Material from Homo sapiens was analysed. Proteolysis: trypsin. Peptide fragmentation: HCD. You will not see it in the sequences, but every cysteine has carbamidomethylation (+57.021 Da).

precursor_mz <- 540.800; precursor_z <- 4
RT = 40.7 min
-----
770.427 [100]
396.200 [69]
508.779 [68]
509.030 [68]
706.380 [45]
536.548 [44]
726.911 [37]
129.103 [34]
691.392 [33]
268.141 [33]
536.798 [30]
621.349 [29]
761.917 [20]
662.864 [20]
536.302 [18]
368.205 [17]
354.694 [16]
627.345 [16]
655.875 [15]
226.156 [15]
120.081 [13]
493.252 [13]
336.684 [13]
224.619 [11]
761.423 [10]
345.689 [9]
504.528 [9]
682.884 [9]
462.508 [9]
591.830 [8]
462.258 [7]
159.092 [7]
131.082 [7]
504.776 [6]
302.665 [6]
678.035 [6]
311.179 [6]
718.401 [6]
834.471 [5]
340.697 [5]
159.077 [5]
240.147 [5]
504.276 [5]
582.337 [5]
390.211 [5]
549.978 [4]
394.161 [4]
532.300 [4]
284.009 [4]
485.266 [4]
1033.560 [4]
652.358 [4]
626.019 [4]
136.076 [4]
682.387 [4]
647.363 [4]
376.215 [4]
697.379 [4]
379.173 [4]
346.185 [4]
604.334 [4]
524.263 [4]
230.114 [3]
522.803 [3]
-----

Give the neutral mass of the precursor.
Computed: 2159.171 Da. Method: (m/z − 1.00728) × 4.

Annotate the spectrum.
y12++ = 770.427 | b3 = 396.200 | p-NH3++++ = 536.548 | y11++ = 726.911 | y1-H2O = 129.103 | y10++ = 691.392 | b2 = 268.141 | p-NH3++++ isotope = 536.798 | b5 = 621.349 | y12-NH3++ = 761.917 | p-H2O++++ = 536.302 | a3 = 368.205 | b6++ = 354.694 | y9++ = 655.875 | int(PK) = 226.156 | imm. F = 120.081 | b4 = 493.252 | y12-H2O++ = 761.423 | b6-H2O++ = 345.689 | y10-NH3++ = 682.884 | imm. W = 159.092 | int(SA-CO) = 131.082 | b5-NH3++ = 302.665 | b5++ = 311.179 | y11-NH3++ = 718.401 | y13++ = 834.471 | int(SA) = 159.077 | a2 = 240.147 | y8++ = 582.337 | b7++ = 390.211 | y7-NH3 = 1033.560 | y4 = 652.358 | imm. Y = 136.076 | y10-H2O++ = 682.387 | y9-NH3++ = 647.363 | b3-NH3 = 379.173 | int(SAA) = 230.114

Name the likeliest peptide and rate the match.
(pyro)-QRQPKSAAFLLRERYWK
Match confidence: strong, 90%